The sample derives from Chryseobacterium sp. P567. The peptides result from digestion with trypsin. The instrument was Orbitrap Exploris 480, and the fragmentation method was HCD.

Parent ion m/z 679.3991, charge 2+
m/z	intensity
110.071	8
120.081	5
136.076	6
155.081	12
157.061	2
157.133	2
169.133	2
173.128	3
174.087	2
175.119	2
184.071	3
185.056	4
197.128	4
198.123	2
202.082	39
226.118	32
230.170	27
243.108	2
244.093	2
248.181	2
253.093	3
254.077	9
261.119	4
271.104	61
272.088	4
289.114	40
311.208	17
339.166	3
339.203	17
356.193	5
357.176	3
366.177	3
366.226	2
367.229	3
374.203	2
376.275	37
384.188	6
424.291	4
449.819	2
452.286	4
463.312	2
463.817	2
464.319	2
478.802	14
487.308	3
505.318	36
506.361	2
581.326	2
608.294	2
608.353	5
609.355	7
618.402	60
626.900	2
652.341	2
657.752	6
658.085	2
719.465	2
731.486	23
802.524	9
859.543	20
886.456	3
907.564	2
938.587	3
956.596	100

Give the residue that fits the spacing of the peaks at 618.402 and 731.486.
Subtraction gives 113.084, which matches the residue mass of leucine or isoleucine (L/I) (113.084).

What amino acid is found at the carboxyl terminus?
The residue is lysine (K).

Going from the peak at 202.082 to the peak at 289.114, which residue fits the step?
The spacing comes out at 87.032. That corresponds to serine (S), residue mass 87.032.

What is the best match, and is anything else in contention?
SNSLPGAILEK(tmt)
How sure: 0.99

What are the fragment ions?
internal PG (155.081), a2 (174.087), b2-H2O (184.071), b2-NH3 (185.056), b2 (202.082), internal PGA (226.118), cleaved tag (230.170), a3 (261.119), b3-H2O (271.104), b3-NH3 (272.088), b3 (289.114), internal LPGA (339.203), y1 (376.275), b4-H2O (384.188), internal PGAIL (452.286), y7^2 (478.802), y2-H2O (487.308), y2 (505.318), internal PGAILE (581.326), y3 (618.402), y4 (731.486), y5 (802.524), y6 (859.543), y7-H2O (938.587), y7 (956.596)